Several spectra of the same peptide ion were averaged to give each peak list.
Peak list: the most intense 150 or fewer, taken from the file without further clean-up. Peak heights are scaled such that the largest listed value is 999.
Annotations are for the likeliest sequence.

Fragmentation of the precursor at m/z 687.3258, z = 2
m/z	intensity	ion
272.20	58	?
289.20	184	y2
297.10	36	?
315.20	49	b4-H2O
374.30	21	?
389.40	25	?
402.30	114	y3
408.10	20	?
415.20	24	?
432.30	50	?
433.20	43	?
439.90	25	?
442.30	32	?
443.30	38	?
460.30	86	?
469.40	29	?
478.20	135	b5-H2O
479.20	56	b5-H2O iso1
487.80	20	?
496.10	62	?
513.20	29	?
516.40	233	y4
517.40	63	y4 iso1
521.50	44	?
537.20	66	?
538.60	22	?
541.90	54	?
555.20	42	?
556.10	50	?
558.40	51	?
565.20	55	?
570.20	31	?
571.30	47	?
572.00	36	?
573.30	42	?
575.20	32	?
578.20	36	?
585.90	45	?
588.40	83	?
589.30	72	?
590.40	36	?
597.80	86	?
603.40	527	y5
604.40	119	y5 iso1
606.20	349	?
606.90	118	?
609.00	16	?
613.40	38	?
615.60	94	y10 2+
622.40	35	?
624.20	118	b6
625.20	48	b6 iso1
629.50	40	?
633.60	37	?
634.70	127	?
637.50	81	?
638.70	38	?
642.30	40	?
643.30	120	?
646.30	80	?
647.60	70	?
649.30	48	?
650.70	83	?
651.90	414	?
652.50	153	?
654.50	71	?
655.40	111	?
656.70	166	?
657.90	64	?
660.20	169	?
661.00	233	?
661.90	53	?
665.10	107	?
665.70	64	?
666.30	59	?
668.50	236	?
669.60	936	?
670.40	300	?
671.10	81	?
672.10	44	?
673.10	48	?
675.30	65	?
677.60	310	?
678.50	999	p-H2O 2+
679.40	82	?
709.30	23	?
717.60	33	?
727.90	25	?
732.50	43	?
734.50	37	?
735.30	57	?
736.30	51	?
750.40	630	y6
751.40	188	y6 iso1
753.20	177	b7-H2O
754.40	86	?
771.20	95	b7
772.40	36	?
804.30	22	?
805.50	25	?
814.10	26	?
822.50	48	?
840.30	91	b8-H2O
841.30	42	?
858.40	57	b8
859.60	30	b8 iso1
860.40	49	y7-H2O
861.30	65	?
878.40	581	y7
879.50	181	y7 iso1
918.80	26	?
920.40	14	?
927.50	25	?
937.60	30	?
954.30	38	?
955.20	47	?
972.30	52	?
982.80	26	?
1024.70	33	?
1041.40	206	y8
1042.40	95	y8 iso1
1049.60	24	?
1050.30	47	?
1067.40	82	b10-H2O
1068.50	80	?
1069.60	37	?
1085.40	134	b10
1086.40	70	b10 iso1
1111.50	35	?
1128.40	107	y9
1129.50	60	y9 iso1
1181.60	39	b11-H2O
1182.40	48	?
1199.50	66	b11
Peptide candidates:
1) SGTSYQFSNINR - very strong
PTMs: none
Protein: FACT complex subunit pob3 (pob3, O94529)
Location: 415-426
Organism: Schizosaccharomyces pombe
Order not shown by the fragments: S1-G2

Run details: The sample comes from Schizosaccharomyces pombe. The fragmentation method was CID. Fragment tolerance: 0.5 m/z.